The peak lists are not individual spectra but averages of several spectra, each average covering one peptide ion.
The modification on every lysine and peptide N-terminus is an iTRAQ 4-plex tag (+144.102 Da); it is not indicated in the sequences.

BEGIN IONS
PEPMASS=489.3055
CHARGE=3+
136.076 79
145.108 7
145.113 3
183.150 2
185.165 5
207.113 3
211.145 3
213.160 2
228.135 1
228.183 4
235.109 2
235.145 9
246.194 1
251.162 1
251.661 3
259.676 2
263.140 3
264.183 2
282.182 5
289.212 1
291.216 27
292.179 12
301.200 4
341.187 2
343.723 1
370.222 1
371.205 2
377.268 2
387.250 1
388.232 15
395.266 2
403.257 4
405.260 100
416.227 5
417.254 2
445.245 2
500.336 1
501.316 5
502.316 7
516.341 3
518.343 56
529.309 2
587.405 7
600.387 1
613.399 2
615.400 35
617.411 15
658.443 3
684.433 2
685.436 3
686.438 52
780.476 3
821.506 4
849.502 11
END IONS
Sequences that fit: {"FLPLAYVLNK": "near certain"}
Modified residues: only the fixed ones; Calculated mass: 1464.8948 Da
Assignments: {"b2+": 405.260, "imm. Y": 136.076, "y3+": 518.343, "b5+": 686.438, "b4+": 615.400, "y1+": 291.216, "y4+": 617.411, "y2-NH3+": 388.232, "b1+": 292.179, "b6+": 849.502, "internal YV-CO": 235.145, "a4+": 587.405, "b3+": 502.316, "tag ion": 145.108, "internal PLA": 282.182, "internal VL-CO": 185.165, "y3-NH3+": 501.316, "a6+": 821.506, "internal YV": 263.140, "a5+": 658.443, "y5+": 780.476, "internal LP": 211.145, "internal AY-CO": 207.113, "a2+": 377.268, "internal PLAY": 445.245, "internal VL": 213.160, "internal LP-CO": 183.150, "internal AY": 235.109, "y3++": 259.676, "a1+": 264.183, "internal LPLA": 395.266, "y3-H2O+": 500.336, "b2-H2O+": 387.250, "y3-NH3++": 251.162, "y4-NH3+": 600.387, "internal LN": 228.135}

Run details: The sample originates from Plasmodium falciparum. Fragmentation was carried out by HCD.